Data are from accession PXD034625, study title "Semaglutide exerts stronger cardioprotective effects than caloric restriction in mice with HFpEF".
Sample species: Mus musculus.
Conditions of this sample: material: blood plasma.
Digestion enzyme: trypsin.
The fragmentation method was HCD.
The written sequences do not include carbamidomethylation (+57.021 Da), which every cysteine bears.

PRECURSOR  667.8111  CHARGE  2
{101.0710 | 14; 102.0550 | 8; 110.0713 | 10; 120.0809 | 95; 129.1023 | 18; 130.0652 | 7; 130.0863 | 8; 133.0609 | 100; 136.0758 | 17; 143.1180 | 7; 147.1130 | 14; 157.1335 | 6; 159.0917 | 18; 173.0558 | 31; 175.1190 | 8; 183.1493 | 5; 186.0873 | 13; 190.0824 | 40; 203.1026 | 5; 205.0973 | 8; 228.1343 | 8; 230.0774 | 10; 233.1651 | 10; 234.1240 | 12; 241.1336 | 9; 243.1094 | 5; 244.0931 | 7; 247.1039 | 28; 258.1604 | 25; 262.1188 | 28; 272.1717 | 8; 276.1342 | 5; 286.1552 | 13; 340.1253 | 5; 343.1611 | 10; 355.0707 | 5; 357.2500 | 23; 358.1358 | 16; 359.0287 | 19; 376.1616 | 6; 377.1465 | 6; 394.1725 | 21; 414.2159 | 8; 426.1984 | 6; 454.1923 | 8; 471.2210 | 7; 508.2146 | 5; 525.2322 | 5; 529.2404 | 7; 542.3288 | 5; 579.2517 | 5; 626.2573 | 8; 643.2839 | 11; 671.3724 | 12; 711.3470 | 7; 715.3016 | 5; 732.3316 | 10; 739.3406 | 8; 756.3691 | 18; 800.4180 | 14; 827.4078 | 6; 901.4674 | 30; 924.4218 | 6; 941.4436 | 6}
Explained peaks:
133.0609 y1
190.0824 y2
247.1039 y3
394.1725 y4
508.2146 y5
579.2517 y6
286.1552 b2
414.2159 b3
529.2404 b4
643.2839 b5
756.3691 b6
827.4078 b7
941.4436 b8
173.0558 y2-NH3
230.0774 y3-NH3
376.1616 y4-H2O
377.1465 y4-NH3
626.2573 b5-NH3
739.3406 b6-NH3
924.4218 b8-NH3
258.1604 a2
186.0873 int(AN)
205.0973 int(FG)
228.1343 int(VQ)
234.1240 int(NF-CO)
244.0931 int(QD)
262.1188 int(NF)
343.1611 int(VQD)
358.1358 int(QDN)
471.2210 int(QDNI)
101.0710 Imm-Q
120.0809 Imm-F
159.0917 Imm-W
Match: WVQDNIANFGGN
Conf.: 0.99
Chemical formula: C59H83N17O19; Calculated mass: 1333.6051 Da; Mass error: +1.9 ppm; Residues whose order the peaks leave open: W1-V2